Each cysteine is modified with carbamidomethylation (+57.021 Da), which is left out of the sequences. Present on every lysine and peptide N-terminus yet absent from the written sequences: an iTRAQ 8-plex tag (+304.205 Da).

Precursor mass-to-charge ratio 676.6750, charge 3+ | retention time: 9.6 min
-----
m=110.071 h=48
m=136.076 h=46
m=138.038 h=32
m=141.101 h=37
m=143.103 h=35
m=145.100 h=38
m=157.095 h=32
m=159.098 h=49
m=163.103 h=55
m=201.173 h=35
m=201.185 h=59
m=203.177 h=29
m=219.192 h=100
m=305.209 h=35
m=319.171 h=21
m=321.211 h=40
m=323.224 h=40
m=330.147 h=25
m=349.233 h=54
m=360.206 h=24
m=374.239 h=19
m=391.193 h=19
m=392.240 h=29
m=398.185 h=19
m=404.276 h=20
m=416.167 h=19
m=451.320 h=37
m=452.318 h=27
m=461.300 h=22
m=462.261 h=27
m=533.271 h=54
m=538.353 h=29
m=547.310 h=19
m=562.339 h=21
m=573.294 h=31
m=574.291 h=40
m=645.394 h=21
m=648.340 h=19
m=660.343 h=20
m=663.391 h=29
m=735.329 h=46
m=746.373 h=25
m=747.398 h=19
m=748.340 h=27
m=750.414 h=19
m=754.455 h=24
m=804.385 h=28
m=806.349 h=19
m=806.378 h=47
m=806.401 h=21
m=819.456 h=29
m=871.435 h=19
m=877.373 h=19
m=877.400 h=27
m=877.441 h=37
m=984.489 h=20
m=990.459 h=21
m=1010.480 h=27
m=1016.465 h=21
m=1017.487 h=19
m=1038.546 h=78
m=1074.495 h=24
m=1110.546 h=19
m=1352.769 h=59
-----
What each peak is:
- y3 +SER, 391.193
- y5 +AA, 533.271
- y7 +SD, 735.329
- y8 +A, 806.378
- y9 +A, 877.400
- b1 +S, 392.240
- b4 +LGT, 663.391
- b9, 1038.546
- b4-H2O, 645.394
- b6-H2O, 819.456
Proposed sequence: SLGTSSSGGIAASDAASER
Estimated confidence: 0.90
Alternative assignments: none
Mods: only the fixed ones; Mass error: -2.1 ppm; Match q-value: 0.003; Order taken from the database: L2-T4, S5-G9, S13-D14, S17-R19

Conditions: The sample under study is from Arachis hypogaea. Conditions of this sample: run type: fraction series; material: shell; extract: high-pH reversed-phase peptide fraction; itraq channels: mixed treatment conditions. Protease: trypsin. Instrument = TripleTOF 5600.